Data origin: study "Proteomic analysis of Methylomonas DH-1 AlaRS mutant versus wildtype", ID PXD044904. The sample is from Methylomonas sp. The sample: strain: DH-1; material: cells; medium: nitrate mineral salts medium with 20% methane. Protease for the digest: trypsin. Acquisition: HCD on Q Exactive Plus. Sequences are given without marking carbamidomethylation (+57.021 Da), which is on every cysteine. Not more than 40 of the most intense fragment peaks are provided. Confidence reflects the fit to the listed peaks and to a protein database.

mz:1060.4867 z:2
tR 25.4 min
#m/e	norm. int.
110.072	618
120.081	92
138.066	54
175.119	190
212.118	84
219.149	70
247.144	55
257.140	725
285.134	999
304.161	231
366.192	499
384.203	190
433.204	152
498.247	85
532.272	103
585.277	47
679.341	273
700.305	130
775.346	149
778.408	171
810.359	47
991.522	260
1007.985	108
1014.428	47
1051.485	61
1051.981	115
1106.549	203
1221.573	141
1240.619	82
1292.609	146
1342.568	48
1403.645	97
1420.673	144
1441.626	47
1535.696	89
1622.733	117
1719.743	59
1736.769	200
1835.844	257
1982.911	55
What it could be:
1) HFVNSDQADDNVVFVEER	0.99
Modified residues: none
Molecular formula: C91H134N26O33
Share of listed intensity explained: 93%
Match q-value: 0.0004
Neutral mass: 2118.959 Da
Peak assignments: imm. H (110.072), imm. F (120.081), y1 (175.119), int(FV-CO) (219.149), int(FV) (247.144), a2 (257.140), b2 (285.134), y2 (304.161), b3-H2O (366.192), b3 (384.203), y3 (433.204), b4 (498.247), y4 (532.272), b5 (585.277), y5 (679.341), b6 (700.305), y6 (778.408), b7-H2O (810.359), y8 (991.522), b9 (1014.428), parent-H2O++ (1051.485), parent-NH3++ (1051.981), y9 (1106.549), y10 (1221.573), y11 (1292.609), b12 (1342.568), y12-NH3 (1403.645), y12 (1420.673), b13 (1441.626), y13 (1535.696), y14 (1622.733), y15-NH3 (1719.743), y15 (1736.769), y16 (1835.844), y17 (1982.911)